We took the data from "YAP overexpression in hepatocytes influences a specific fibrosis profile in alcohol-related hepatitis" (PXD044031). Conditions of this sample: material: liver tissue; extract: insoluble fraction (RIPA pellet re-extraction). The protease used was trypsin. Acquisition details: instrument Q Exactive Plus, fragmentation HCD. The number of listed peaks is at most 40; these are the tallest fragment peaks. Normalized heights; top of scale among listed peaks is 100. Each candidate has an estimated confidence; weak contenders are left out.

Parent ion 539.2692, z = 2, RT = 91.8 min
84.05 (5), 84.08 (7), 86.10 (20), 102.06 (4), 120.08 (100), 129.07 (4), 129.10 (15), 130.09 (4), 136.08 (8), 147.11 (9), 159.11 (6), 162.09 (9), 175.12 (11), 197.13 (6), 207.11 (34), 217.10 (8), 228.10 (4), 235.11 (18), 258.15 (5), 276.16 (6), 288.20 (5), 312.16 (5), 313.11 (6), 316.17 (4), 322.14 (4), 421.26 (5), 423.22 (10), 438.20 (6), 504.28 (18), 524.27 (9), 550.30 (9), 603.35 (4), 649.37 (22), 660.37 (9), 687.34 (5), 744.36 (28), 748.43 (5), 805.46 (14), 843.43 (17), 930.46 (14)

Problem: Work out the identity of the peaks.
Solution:
  147.11 y1 +K
  276.16 y2 +E
  423.22 y3 +F
  524.27 y4 +T
  687.34 y5 +Y
  744.36 y6 +G
  843.43 y7 +V
  930.46 y8 +S
  235.11 b2 +FS
  129.10 y1-H2O
  130.09 y1-NH3
  258.15 y2-H2O
  217.10 b2-H2O
  316.17 b3-H2O
  207.11 a2
  322.14 internal GYT
  84.05 immonium E-H2O
  84.08 immonium K-NH3
  102.06 immonium E
  120.08 immonium F
  136.08 immonium Y

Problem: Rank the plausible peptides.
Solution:
- FSVGYTFEK, 0.90
Probable second peptide in the scan: DGTGVVEFVR/2 at m/z 539.78, with y1 175.12, y3 421.26, y4 550.30, y5 649.37, y7 805.46